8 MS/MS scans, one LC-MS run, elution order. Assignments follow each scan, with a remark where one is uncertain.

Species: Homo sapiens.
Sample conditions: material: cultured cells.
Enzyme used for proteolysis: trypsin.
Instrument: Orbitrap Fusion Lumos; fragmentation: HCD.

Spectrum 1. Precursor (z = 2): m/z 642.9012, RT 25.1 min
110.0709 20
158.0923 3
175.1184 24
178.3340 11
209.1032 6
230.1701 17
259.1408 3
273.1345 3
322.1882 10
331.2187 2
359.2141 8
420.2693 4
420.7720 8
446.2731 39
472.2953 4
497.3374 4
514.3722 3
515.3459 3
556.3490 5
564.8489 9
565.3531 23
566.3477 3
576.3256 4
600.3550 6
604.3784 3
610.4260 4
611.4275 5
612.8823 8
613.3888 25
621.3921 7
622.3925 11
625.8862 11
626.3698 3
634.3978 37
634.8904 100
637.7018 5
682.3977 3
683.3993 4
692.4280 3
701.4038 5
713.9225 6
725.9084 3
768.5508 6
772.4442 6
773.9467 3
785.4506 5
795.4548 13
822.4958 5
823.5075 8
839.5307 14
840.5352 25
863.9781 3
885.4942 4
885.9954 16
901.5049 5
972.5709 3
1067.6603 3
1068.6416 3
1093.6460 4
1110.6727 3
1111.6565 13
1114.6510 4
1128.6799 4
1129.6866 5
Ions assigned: none
Putative peptide: not identified
Precursor neutral mass: 1283.788 Da

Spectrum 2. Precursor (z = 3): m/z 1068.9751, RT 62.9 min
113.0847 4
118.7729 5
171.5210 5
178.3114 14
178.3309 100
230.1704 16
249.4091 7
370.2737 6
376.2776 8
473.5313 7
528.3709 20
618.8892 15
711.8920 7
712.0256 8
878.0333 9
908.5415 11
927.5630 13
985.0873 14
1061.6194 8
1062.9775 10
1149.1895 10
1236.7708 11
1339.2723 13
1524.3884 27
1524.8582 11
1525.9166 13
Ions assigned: 230.1704 -> intact tag, 376.2776 -> y1, 528.3709 -> b3, 618.8892 -> y7++, 878.0333 -> b13++, 908.5415 -> b7, 927.5630 -> b14++, 985.0873 -> b15++, 1062.9775 -> prec-H2O+++, 1149.1895 -> y15++, 1236.7708 -> y7, 1339.2723 -> y19++
Putative peptide: IGK[TMT6plex]PAPDFK[TMT6plex]ATAVVDGAFK[TMT6plex]EVK[TMT6plex], 90%
Molecular formula: C138[13C]16H250N30[15N]4O38 | Error: -1.8 ppm | Intensity explained: 40% | From protein: Peroxiredoxin-2 (PRDX2, P32119) | Precursor neutral mass: 3203.903 Da

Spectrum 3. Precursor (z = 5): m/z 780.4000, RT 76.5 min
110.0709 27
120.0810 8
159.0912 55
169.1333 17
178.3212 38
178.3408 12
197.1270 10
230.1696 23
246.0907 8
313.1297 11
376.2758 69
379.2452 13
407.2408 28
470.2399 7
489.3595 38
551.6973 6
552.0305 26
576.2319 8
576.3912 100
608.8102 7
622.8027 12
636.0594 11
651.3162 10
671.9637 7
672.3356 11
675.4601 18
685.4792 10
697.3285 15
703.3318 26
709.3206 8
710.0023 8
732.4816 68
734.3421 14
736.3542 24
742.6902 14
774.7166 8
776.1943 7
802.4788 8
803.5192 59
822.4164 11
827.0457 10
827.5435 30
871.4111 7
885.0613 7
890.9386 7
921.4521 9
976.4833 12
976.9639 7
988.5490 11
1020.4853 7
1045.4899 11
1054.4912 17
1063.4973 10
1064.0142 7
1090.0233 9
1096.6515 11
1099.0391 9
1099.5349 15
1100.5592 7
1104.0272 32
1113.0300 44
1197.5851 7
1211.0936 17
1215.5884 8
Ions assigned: 110.0709 -> imm H, 159.0912 -> imm W, 169.1333 -> internal VP-CO, 197.1270 -> internal VP, 230.1696 -> intact tag, 246.0907 -> internal MN, 376.2758 -> y1, 379.2452 -> a4, 407.2408 -> b4, 470.2399 -> internal PVWS, 489.3595 -> y2, 576.3912 -> y3, 622.8027 -> b11++, 651.3162 -> b18+++, 672.3356 -> b12++, 675.4601 -> y4, 732.4816 -> y5, 803.5192 -> y6, 1054.4912 -> b20-H2O++, 1063.4973 -> b20++, 1104.0272 -> b21-H2O++, 1113.0300 -> b21++, 1211.0936 -> b23++
Putative peptide: LGVHPLSC[Carbamidomethyl]HGWVLGEHGDSSVPVWSGMNVAGVSLK[TMT6plex], 90%
Molecular formula: C171[13C]4H270N47[15N]O49S2 | Error: -0.5 ppm | Intensity explained: 59% | From protein: L-lactate dehydrogenase A chain (LDHA, P00338) | Precursor neutral mass: 3896.964 Da

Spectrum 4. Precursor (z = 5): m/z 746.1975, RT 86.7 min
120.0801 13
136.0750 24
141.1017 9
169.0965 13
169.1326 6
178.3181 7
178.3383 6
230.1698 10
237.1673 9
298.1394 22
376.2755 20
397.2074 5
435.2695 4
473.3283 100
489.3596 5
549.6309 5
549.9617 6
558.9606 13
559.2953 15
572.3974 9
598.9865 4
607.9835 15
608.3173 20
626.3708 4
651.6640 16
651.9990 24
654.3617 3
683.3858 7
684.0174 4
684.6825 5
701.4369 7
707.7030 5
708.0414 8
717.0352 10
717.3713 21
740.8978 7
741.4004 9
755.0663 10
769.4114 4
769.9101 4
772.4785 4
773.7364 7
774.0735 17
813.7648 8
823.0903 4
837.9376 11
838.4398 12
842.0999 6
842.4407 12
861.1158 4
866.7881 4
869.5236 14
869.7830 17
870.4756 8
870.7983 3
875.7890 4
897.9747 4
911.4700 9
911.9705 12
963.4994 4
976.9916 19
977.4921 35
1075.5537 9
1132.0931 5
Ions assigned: 120.0801 -> imm F, 136.0750 -> imm Y, 141.1017 -> internal AP-CO, 169.0965 -> internal AP, 230.1698 -> intact tag, 237.1673 -> y2++, 298.1394 -> internal PAE, 376.2755 -> y1, 397.2074 -> internal PAEV, 435.2695 -> y6++, 473.3283 -> y2, 558.9606 -> b10+++, 559.2953 -> b10+++ iso1, 572.3974 -> y3, 607.9835 -> b11+++, 608.3173 -> b11+++ iso1, 651.6640 -> b12+++, 651.9990 -> b12+++ iso1, 683.3858 -> b7++, 684.0174 -> b13+++, 701.4369 -> y4, 717.0352 -> b14+++, 717.3713 -> b14+++ iso1, 740.8978 -> b8++, 741.4004 -> b8++ iso1, 769.4114 -> b9++, 769.9101 -> b9++ iso1, 772.4785 -> y5, 773.7364 -> b16+++, 774.0735 -> b16+++ iso1, 837.9376 -> b10++, 838.4398 -> b10++ iso1, 869.5236 -> y6, 911.4700 -> b11++, 911.9705 -> b11++ iso1, 976.9916 -> b12++, 977.4921 -> b12++ iso1
Putative peptide: [TMT6plex]-YQC[Carbamidomethyl]VK[TMT6plex]LN[Deamidated]DGHFMPVLGFGTYAPAEVPK[TMT6plex], 70%; alternatively [TMT6plex]-YQ[Deamidated]C[Carbamidomethyl]VK[TMT6plex]LNDGHFMPVLGFGTYAPAEVPK[TMT6plex], 20%
Precursor neutral mass: 3725.951 Da

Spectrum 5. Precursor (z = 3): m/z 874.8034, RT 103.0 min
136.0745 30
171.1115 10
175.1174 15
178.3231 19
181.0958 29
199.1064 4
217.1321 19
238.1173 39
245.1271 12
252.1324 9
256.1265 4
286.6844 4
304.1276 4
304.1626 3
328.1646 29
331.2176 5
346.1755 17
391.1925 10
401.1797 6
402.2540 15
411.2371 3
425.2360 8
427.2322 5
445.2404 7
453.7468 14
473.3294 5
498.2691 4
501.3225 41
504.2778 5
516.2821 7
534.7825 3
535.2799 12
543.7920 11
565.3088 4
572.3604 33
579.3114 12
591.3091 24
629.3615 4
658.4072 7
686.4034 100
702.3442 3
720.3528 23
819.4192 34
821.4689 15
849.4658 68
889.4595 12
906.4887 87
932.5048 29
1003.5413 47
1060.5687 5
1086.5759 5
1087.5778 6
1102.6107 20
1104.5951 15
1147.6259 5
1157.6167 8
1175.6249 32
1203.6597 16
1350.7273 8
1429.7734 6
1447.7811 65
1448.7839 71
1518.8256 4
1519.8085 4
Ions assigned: none
Putative peptide: no reliable match
Precursor neutral mass: 2621.388 Da

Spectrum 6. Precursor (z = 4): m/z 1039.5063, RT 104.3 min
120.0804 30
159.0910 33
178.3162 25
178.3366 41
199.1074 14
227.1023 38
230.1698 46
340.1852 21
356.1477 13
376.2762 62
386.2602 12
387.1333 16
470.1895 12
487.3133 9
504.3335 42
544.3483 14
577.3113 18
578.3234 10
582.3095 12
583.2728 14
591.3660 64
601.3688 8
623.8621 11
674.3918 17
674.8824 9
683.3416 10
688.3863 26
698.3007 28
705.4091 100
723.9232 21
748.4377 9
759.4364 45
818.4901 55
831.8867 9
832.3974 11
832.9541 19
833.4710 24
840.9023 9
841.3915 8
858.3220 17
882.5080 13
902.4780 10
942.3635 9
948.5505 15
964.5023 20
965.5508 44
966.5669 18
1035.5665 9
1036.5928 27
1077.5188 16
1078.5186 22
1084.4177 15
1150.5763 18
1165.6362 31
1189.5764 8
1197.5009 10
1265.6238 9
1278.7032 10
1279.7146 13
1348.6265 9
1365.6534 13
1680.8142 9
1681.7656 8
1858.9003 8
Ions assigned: 120.0804 -> imm F, 159.0910 -> imm W, 199.1074 -> internal EP-CO, 227.1023 -> internal EP, 230.1698 -> intact tag, 340.1852 -> internal PEL, 356.1477 -> internal EPE, 376.2762 -> y1, 387.1333 -> internal C[Carbamidomethyl]PE, 470.1895 -> internal PEEN, 487.3133 -> y2-NH3, 504.3335 -> y2, 544.3483 -> b2, 582.3095 -> internal PELIE, 583.2728 -> internal PEENL, 591.3660 -> y3, 601.3688 -> b3, 683.3416 -> b10++, 688.3863 -> y4-NH3, 698.3007 -> internal PEENLD, 705.4091 -> y4, 748.4377 -> b4, 818.4901 -> y5, 831.8867 -> b12-H2O++, 832.3974 -> b12-NH3++, 840.9023 -> b12++, 948.5505 -> y6-NH3, 964.5023 -> b6, 965.5508 -> y6, 1035.5665 -> b7, 1036.5928 -> y7, 1150.5763 -> b8, 1165.6362 -> y8, 1189.5764 -> y18++, 1278.7032 -> y9, 1279.7146 -> y9 iso1, 1348.6265 -> b10-NH3, 1365.6534 -> b10, 1680.8142 -> b12
Putative peptide: WK[TMT6plex]GFTDADNTWEPEENLDC[Carbamidomethyl]PELIEAFLNSQK[TMT6plex], 99%
Molecular formula: C180[13C]8H278N42[15N]2O60S | Error: -0.6 ppm | Intensity explained: 69% | From protein: Chromobox protein homolog 3 (CBX3, Q13185) | Precursor neutral mass: 4153.996 Da

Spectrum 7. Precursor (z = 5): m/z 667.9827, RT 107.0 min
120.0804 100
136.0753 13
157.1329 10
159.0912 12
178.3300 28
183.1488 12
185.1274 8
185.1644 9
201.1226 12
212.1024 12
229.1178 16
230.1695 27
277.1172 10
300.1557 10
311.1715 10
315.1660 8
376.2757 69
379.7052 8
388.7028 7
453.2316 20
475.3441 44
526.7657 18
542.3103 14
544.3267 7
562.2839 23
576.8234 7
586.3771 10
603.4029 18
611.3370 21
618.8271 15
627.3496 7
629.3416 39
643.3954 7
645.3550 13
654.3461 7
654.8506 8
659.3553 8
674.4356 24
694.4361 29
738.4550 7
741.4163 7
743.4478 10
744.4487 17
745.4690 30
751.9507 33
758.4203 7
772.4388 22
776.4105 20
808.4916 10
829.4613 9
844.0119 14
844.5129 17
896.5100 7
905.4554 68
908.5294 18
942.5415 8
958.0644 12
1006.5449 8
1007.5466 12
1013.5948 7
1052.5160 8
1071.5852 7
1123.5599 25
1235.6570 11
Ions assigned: 120.0804 -> imm F, 157.1329 -> internal AL-CO, 185.1274 -> internal AL, 201.1226 -> internal VE-CO, 229.1178 -> internal VE, 230.1695 -> intact tag, 277.1172 -> internal FE, 300.1557 -> internal VEA, 376.2757 -> y1, 475.3441 -> y2, 542.3103 -> b4, 544.3267 -> internal GK[TMT6plex]E, 586.3771 -> y3-NH3, 603.4029 -> y3, 611.3370 -> b5-H2O, 629.3416 -> b5, 643.3954 -> internal LN[Deamidated]GK[TMT6plex], 659.3553 -> internal N[Deamidated]GK[TMT6plex]E, 674.4356 -> y4, 694.4361 -> y9++, 745.4690 -> y5, 751.9507 -> y10++, 776.4105 -> b6, 808.4916 -> y11++, 844.0119 -> y12++, 844.5129 -> y12++ iso1, 905.4554 -> b7, 908.5294 -> y13++, 958.0644 -> y14++, 1052.5160 -> b8, 1123.5599 -> b9
Putative peptide: [TMT6plex]-GPGTSFEFALAIVEALN[Deamidated]GK[TMT6plex]EVAAQVK[TMT6plex] at M+1, 90%
Molecular formula: C144[13C]12H251N32[15N]3O44 | Intensity explained: 66% | From protein: Parkinson disease protein 7 (PARK7, Q99497) | Precursor neutral mass: 3334.877 Da (M+1 peak)

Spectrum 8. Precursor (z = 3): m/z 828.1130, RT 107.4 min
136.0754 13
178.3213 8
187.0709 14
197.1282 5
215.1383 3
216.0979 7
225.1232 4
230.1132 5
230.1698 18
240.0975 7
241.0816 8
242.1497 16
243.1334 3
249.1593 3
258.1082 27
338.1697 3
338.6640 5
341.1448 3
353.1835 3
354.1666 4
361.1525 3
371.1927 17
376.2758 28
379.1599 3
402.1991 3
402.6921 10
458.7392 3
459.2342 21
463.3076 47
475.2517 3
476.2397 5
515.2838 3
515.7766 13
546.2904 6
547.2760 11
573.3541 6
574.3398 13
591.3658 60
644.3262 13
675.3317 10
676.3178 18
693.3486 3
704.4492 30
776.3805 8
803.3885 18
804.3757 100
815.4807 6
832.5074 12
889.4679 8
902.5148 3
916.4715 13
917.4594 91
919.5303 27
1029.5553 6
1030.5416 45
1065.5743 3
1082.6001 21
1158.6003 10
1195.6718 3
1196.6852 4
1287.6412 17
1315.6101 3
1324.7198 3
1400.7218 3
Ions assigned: 136.0754 -> imm Y, 215.1383 -> internal EI-CO, 216.0979 -> internal SQ, 225.1232 -> internal EI-H2O, 230.1132 -> internal EQ-CO, 230.1698 -> intact tag, 240.0975 -> internal EQ-H2O, 242.1497 -> internal QI, 243.1334 -> internal EI, 258.1082 -> internal EQ, 353.1835 -> internal EQI-H2O, 361.1525 -> internal YSQ-H2O, 371.1927 -> internal EQI, 376.2758 -> y1, 379.1599 -> internal YSQ, 463.3076 -> y2, 476.2397 -> b2, 547.2760 -> b3, 573.3541 -> y3-H2O, 574.3398 -> y3-NH3, 591.3658 -> y3, 676.3178 -> b4, 704.4492 -> y4, 776.3805 -> a5, 804.3757 -> b5, 815.4807 -> y5-NH3, 832.5074 -> y5, 889.4679 -> a6, 902.5148 -> y6-NH3, 917.4594 -> b6, 919.5303 -> y6, 1030.5416 -> b7, 1065.5743 -> y7-NH3, 1082.6001 -> y7, 1158.6003 -> b8, 1195.6718 -> y8, 1196.6852 -> y8 iso1, 1287.6412 -> b9, 1324.7198 -> y9, 1400.7218 -> b10
Putative peptide: [TMT6plex]-N[Deamidated]MAEQIIQEIYSQIQSK[TMT6plex], 80%; alternatively [TMT6plex]-NMAEQ[Deamidated]IIQEIYSQIQSK[TMT6plex], 15%
From protein: Transketolase (TKT, P29401) | Precursor neutral mass: 2481.317 Da